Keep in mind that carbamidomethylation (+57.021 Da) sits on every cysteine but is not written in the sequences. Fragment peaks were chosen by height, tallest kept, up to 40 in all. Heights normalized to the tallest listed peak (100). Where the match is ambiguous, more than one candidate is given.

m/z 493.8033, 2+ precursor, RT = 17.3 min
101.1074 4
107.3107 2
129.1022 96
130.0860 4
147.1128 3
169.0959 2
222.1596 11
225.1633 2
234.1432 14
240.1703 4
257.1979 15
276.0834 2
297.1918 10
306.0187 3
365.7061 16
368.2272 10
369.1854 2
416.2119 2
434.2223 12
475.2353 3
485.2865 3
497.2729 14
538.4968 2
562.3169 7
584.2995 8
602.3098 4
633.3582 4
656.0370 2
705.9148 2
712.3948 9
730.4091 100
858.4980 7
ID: KKPAKAESK
Match probability: 0.99
PTMs: none; Elemental formula: C43H79N13O13; Precursor mass error: +0.0 ppm; Backbone bonds with an ion: 7 of 8; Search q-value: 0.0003; Residues whose order the peaks leave open: A6-E7
Explained peaks:
730.4091  y7
129.1022  y1-H2O
365.7061  y7++
257.1979  b2
234.1432  y2
497.2729  int. PAKAE
434.2223  y4
297.1918  int. KPA
368.2272  b7-H2O++
712.3948  y7-H2O
584.2995  int. PAKAES
858.4980  y8
562.3169  y5
240.1703  b2-NH3
633.3582  y6
130.0860  y1-NH3
101.1074  a1
147.1128  y1
485.2865  parent-NH3++
416.2119  y4-H2O
169.0959  int. PA

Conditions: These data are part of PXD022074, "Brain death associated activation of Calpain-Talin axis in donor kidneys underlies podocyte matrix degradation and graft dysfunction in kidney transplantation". The sample under study is from Homo sapiens. Sample conditions: run type: fraction series; material: kidney cortex biopsy, pooled; fraction: gel slice 11. Enzyme: trypsin. The instrument used was Q Exactive HF.